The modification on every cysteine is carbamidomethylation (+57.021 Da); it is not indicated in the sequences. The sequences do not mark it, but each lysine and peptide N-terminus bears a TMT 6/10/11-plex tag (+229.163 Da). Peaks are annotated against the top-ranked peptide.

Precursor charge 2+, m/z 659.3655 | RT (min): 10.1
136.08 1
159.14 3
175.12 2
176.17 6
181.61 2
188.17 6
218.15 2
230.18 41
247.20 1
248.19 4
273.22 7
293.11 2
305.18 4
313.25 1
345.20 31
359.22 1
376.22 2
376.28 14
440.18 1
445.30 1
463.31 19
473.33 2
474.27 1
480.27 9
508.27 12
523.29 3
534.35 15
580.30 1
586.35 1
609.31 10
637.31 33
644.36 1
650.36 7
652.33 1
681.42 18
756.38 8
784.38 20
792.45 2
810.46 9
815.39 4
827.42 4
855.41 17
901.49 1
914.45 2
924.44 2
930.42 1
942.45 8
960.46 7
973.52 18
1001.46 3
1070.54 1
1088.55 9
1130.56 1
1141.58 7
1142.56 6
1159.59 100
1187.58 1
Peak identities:
376.28,y1+ +K
463.31,y2+ +S
534.35,y3+ +A
681.42,y4+ +F
810.46,y5+ +E
973.52,y6+ +Y
345.20,b1+ +D
508.27,b2+ +Y
637.31,b3+ +E
784.38,b4+ +F
855.41,b5+ +A
942.45,b6+ +S
445.30,y2-H2O+
792.45,y5-H2O+
924.44,b6-H2O+
480.27,a2+
609.31,a3+
756.38,a4+
827.42,a5+
914.45,a6+
650.36,parent-H2O++
293.11,internal-YE
136.08,Y immonium
Sequence: DYEFASK (confident)
Molecular formula: C55[13C]8H94N10[15N]2O18 | Monoisotopic mass: 1316.7018 Da | Share of listed intensity explained: 52% | Bond coverage: 6 of 6 | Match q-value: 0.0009 | Protein match: Leucine--tRNA ligase (leuS, Q8XBN8) | Residues: 345-351 | Organism: Escherichia coli | Precursor neutral mass: 1316.716 Da | Order not shown by the fragments: none

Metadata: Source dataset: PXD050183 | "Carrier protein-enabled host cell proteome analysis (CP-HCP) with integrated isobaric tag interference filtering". organism=Escherichia coli. Sample details: strain: DH5-alpha; material: cell lysate digest; medium: LB broth. The proteins had been digested by trypsin. Fragmentation by HCD; spectra measured on Orbitrap Fusion.